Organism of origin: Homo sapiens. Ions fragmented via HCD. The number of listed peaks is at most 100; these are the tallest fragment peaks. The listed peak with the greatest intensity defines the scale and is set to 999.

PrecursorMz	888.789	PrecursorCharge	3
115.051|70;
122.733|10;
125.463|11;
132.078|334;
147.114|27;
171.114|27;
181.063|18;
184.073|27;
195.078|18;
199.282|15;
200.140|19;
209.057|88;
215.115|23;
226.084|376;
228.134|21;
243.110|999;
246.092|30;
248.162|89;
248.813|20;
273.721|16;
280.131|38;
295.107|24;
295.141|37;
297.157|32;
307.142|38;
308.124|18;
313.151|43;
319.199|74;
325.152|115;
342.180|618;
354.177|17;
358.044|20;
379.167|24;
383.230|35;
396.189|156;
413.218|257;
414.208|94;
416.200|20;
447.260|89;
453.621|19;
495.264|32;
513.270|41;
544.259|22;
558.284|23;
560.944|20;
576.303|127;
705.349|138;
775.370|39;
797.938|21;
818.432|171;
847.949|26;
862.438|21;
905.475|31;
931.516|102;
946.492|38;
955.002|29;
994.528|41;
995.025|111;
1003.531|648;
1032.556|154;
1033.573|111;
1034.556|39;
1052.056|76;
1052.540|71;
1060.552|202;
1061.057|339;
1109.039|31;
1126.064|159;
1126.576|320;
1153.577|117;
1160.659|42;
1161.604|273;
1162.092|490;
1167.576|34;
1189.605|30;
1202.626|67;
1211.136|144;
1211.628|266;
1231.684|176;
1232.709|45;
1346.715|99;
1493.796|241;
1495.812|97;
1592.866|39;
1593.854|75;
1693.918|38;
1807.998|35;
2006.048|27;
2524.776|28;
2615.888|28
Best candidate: NQVAMN(deam)PTNTVFDAKRLIGRRFD
Estimated confidence: possible, 55%
Runners-up: NQVAMNPTNTVFDAKRLIGRRFD via the M+1 peak - unlikely, 30%
Protein match: Heat shock cognate 71 kDa protein (HSPA8, P11142) | Taxon: Homo sapiens
Fragment ions (first sequence): y4²⁺ 297.157 | y12 1493.796 | y13 1592.866 | y14 1693.918 | y15 1807.998 | y16²⁺ 955.002 | y17 2006.048 | y17²⁺ 1003.531 | y18²⁺ 1061.057 | y19²⁺ 1126.576 | y20²⁺ 1162.092 | y21²⁺ 1211.628 | b2 243.110 | b3 342.180 | b4 413.218 | b5 544.259 | y16-NH3²⁺ 946.492 | y17-H2O²⁺ 994.528 | y17-NH3²⁺ 995.025 | y18-H2O²⁺ 1052.056 | y18-NH3²⁺ 1052.540 | y20-NH3²⁺ 1153.577 | y21-H2O²⁺ 1202.626 | b2-NH3 226.084 | b3-NH3 325.152 | b4-NH3 396.189 | a2 215.115 | int(AK) 200.140 | int(QV) 228.134 | int(PTN) 313.151